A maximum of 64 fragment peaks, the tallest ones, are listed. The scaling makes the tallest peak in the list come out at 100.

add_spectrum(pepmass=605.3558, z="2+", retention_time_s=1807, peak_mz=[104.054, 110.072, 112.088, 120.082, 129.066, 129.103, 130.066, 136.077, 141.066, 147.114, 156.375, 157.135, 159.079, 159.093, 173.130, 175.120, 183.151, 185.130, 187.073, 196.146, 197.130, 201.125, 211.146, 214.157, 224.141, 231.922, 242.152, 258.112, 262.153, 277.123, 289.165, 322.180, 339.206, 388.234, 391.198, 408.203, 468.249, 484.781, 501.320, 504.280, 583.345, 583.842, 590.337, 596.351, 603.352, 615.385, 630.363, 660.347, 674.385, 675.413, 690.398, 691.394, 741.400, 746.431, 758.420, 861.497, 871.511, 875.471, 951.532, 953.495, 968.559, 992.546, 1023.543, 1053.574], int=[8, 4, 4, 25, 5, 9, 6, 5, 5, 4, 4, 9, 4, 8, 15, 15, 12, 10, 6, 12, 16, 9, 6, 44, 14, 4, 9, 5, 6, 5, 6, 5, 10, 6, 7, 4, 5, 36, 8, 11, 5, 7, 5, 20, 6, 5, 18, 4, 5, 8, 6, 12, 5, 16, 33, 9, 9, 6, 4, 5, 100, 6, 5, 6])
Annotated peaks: {"112.088": "imm. R-NH3", "175.120": "y1", "183.151": "internal-LP-CO", "211.146": "internal-LP", "214.157": "a2", "224.141": "b2-H2O", "242.152": "b2", "258.112": "internal-QE", "289.165": "y2", "322.180": "b3-NH3", "339.206": "b3", "388.234": "y3", "468.249": "internal-PLQE", "484.781": "y8++", "501.320": "y4", "596.351": "p-H2O++", "630.363": "y5", "741.400": "y6-NH3", "758.420": "y6", "871.511": "y7", "951.532": "y8-NH3", "968.559": "y8"}
Top candidate: QLPLQELVNR (prob. 99%)
Modifications: none | Chemical formula: C53H92N16O16 | Calculated monoisotopic mass: 1208.6877 Da | Precursor mass error: +7.7 ppm | Intensity explained: 54% | Backbone bonds with an ion: 8 of 9 | Protein match: Cell entry protein (C3Y92_05460, A0A4P6HNJ0) | Neutral mass: 1208.697 Da | Order taken from the database: Q1-L2

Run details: Sample conditions: material: cells; genotype: wild type; treatment: electron donor: ethanol; dose: 20 mM; medium: sulfate basal medium with cobalt and vitamin B12; time: mid-exponential phase. Peptides were generated by digestion with trypsin. Note that the data were acquired on Orbitrap Exploris 480 with HCD fragmentation.